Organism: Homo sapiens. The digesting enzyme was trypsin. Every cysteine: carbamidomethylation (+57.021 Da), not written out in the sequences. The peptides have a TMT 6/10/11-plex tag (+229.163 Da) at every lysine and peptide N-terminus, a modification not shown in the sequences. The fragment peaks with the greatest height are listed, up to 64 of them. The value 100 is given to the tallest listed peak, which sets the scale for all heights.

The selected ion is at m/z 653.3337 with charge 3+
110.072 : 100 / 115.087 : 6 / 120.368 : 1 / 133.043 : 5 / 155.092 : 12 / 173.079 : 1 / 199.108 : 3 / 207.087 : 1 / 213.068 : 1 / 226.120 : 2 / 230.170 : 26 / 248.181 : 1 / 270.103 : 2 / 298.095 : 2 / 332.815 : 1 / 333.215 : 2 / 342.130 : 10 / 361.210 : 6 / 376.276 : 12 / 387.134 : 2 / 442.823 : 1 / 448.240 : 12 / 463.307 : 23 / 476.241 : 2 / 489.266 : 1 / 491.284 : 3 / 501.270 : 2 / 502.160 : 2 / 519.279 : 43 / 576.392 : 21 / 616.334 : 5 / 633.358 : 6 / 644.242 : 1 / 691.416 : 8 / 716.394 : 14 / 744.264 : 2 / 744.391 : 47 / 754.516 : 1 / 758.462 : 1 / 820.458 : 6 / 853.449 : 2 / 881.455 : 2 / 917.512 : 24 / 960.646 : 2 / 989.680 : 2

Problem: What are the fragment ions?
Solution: y1 +K 376.276; y2 +S 463.307; y3 +I 576.392; y4 +D 691.416; y5 +E 820.458; y6 +P 917.512; b1 +M 361.210; b2 +S 448.240; b3 +A 519.279; b4 +P 616.334; b5 +Q 744.391; b6 +H 881.455; b3-H2O 501.270; a1 333.215; a3 491.284; a5 716.394; a6 853.449; PQ internal 226.120; HC-CO internal 270.103; HC internal 298.095; PED internal 342.130; CPE internal 387.134; CPED internal 502.160; immonium H 110.072; immonium C(cam) 133.043; intact tag 230.170

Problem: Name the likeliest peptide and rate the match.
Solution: {"MSAPQHCPEDISK": "near certain"}